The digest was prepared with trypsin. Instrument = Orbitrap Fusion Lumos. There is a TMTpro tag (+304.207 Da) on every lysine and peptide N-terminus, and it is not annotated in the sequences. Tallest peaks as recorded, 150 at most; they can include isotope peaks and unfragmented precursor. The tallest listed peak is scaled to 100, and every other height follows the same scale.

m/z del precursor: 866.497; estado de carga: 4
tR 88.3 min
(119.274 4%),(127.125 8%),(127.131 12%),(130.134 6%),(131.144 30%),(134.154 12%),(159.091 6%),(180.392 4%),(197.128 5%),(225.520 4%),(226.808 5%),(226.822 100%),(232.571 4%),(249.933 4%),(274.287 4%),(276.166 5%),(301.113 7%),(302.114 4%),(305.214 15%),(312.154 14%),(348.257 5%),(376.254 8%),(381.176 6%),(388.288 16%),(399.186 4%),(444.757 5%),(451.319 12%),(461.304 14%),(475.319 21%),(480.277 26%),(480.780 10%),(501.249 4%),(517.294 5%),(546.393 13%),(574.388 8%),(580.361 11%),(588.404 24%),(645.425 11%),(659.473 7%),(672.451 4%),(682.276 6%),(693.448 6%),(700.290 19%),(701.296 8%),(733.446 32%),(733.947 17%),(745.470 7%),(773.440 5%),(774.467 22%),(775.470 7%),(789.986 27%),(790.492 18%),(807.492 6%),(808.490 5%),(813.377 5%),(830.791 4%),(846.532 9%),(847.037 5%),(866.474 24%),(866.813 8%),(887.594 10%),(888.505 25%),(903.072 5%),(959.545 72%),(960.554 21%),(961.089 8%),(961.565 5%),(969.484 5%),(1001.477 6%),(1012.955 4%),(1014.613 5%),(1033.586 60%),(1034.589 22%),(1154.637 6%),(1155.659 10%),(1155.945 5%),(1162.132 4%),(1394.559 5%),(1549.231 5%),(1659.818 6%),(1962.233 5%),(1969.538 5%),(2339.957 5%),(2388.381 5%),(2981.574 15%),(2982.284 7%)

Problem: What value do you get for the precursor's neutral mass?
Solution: 3461.959 Da = 4 × (m/z − 1.00728).

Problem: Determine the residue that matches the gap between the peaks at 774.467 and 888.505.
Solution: The residue mass of asparagine (N) is 114.043, which matches the gap of 114.038.

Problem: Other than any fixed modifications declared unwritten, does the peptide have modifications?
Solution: No, there is none to report.

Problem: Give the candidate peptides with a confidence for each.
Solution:
  AVLGENAPVDSWDLILKPENLEK: 0.99

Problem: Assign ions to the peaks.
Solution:
tag reporter: 127.125
tag reporter: 127.131
tag reporter: 130.134
tag reporter: 131.144
tag reporter: 134.154
imm. W: 159.091
internal PV: 197.128
internal GEN: 301.113
internal WD: 302.114
whole tag: 305.214
internal PVD: 312.154
a1+: 348.257
b1+: 376.254
internal PVDS: 399.186
y1+: 451.319
b2+: 475.319
y6++: 517.294
internal LK: 546.393
y2+: 580.361
b3+: 588.404
b4+: 645.425
internal ILK: 659.473
y3+: 693.448
internal PVDSWD: 700.290
internal PVDSWD isotope: 701.296
y7++: 733.446
y7++ isotope: 733.947
b5+: 774.467
b5+ isotope: 775.470
y8++: 789.986
y8++ isotope: 790.492
y4+: 807.492
y4+ isotope: 808.490
y9++: 846.532
y9++ isotope: 847.037
b6+: 888.505
y10++: 903.072
b7+: 959.545
b7+ isotope: 960.554
b7+ 2nd isotope: 961.565
y6+: 1033.586
y6+ isotope: 1034.589
b9+: 1155.659